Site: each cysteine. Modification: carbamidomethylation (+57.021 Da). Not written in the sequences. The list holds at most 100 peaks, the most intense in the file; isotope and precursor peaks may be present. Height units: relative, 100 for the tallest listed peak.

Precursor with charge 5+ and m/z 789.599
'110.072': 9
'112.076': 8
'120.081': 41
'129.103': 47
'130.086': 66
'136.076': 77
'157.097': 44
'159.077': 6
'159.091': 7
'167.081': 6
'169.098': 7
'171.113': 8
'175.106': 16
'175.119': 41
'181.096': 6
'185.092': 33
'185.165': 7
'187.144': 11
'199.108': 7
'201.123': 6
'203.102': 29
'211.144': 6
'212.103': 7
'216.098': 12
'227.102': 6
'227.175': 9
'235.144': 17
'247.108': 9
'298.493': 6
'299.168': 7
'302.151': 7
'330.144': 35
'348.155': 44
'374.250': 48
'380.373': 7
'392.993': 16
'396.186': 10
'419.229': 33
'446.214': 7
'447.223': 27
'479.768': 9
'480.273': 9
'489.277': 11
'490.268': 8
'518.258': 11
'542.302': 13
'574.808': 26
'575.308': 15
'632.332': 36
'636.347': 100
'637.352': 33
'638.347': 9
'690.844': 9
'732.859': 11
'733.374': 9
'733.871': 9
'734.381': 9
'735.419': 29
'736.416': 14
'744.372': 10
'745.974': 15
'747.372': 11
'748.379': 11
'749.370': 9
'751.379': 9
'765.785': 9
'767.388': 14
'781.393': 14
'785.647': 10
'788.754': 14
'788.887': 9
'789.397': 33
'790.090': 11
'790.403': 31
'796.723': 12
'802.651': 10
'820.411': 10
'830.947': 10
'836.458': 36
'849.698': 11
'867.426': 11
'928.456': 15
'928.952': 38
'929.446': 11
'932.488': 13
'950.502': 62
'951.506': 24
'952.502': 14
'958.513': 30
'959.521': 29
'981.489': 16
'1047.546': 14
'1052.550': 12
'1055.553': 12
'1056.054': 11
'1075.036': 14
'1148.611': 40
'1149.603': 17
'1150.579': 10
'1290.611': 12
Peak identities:
y1 +R: 175.119
y3 +AK: 374.250
y4 +D: 489.277
y5 +F: 636.347
y6 +V: 735.419
y7 +T: 836.458
y8 +N: 950.502
y10 +PT: 1148.611
y10(2+): 574.808
y13(2+) +AMN: 732.859
b2 +TT: 203.102
b8: 867.426
b21(3+): 751.379
y8-18: 932.488
y17-18(2+): 958.513
b2-18: 185.092
a2: 175.106
precursor(5+): 789.397
internal-VA: 171.113
internal-TP-18: 181.096
internal-TP: 199.108
internal-TV: 201.123
internal-NP: 212.103
internal-TN: 216.098
internal-LI: 227.175
internal-PSY-18: 330.144
internal-PSY: 348.155
internal-VAFT: 419.229
internal-PSYV: 447.223
internal-PSYVA: 518.258
immonium F: 120.081
immonium Y: 136.076
y10(2+) 13C: 575.308
y5 13C: 637.352
y8 13C: 951.506
y8 13C2: 952.502
Possible sequences:
* TTPSYVAFTDTERLIGDAAKNQVAMNPTNTVFDAKR as its M+1 isotope - strong
PTMs: none
Monoisotopic mass: 3941.9582 Da
Intensity explained: 53%
Bonds covered: 12 of 35
Taxon: Homo sapiens
Precursor neutral mass: 3942.959 Da (M+1 peak)
Residues the ladder does not order: P3-F8, T9-N21, Q22-V23, A24-N26, P27-T28, A34-K35

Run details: The origin of the sample is Homo sapiens. Digested with trypsin. Note that fragmentation was by HCD.